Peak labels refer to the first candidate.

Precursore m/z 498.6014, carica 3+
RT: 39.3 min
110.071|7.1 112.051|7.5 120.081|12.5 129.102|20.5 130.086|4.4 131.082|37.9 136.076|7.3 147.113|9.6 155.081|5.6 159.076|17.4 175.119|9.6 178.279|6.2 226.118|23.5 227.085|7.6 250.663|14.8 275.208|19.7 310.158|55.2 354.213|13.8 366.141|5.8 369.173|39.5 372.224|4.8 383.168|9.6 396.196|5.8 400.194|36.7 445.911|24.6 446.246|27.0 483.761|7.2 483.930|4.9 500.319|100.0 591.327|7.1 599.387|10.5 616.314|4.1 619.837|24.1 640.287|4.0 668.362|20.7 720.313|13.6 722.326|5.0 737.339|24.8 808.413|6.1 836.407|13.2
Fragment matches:
129.102 → y1-18
130.086 → y1-17
131.082 → a2
147.113 → y1
159.076 → b2
226.118 → int(APG)
250.663 → y4^2
275.208 → y2
354.213 → int(PQK)
383.168 → int(PGGGN)
445.911 → y11^3
446.246 → y11^3 M+1
500.319 → y4
591.327 → y9^2
599.387 → y5
619.837 → y10^2
668.362 → y11^2
737.339 → int(PGGGNK(bio))
Candidate: SAPGGGNK(bio)VPQKK, 85%
Molecular formula: C64H108N20O19S
Monoisotopic mass: 1492.7820 Da
Error: +0.2 ppm
Protein: Nucleophosmin (Npm1, Q61937)
Location: 143-155
Organism: Mus musculus
Precursor neutral mass: 1492.782 Da
Residues the ladder does not order: S1-A2, G5-K8, P10-Q11

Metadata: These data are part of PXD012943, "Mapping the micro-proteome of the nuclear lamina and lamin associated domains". Material from Mus musculus was analysed. The sample was digested using trypsin. Instrument: LTQ Orbitrap, HCD.